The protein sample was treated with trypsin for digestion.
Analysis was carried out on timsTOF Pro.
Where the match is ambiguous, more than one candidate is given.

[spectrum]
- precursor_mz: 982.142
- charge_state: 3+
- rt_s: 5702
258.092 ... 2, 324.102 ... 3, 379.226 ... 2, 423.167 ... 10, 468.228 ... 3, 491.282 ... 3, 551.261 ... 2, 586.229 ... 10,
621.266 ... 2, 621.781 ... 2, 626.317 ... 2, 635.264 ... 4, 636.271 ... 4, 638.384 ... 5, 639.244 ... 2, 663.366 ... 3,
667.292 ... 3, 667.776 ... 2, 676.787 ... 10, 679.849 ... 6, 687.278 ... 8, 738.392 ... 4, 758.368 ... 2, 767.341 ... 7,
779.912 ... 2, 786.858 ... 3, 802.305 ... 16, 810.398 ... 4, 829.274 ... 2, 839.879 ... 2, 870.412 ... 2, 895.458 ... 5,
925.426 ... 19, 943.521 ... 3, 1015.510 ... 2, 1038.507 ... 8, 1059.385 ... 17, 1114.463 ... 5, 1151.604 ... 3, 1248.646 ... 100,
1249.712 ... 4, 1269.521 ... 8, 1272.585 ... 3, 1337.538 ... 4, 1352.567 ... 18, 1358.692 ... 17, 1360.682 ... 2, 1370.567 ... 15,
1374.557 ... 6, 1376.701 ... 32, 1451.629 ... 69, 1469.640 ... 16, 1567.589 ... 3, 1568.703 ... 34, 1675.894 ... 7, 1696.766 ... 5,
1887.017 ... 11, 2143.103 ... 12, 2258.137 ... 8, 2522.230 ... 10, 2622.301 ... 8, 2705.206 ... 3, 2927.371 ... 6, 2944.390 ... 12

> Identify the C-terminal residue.
It is lysine (K).

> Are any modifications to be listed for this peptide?
Yep: carbamidomethylation on C2, carbamidomethylation on C8 and oxidation on M19.

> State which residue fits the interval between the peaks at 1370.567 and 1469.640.
The gap comes to 99.073. The residue that fits is valine (V), residue mass 99.068.

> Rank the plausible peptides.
{"YC[Carbamidomethyl]VYTDPC[Carbamidomethyl]PITVVQPLLDM[Oxidation]ATSGLSK": "99%"}

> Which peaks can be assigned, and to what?
y12: 1248.646
b12-H2O: 1451.629
b13: 1568.703
y13: 1376.701
y9: 925.426
b11-H2O: 1352.567
y13-H2O: 1358.692
b8: 1059.385
b12: 1469.640
b6: 802.305
b11: 1370.567
y20: 2143.103
precursor: 2944.390
b3: 423.167
b4: 586.229
y23: 2522.230
y10: 1038.507
b10: 1269.521
b5: 687.278
y21: 2258.137
y16: 1675.894
y13-H2O^2: 679.849
b14: 1696.766
int PITVVQ: 638.384
y14^2: 738.392
y8: 810.398
y7: 663.366
int PC[Carbamidomethyl]PI: 468.228
b2: 324.102
y5: 491.282
y11: 1151.604
y18^2: 943.521

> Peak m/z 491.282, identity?
The ion at m/z 491.282 is y5, corresponding to the last 5 residues (SGLSK), charge 1+.

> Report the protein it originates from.
Vitellogenin 3, phosvitinless (vtg3, A0A6P6KWK8, Carassius auratus), residues 446 to 471 (shared; other genes: 20).

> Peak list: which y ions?
y5, y7, y8, y9, y10, y11, y12, y13, y14, y16, y18, y20, y21 and y23.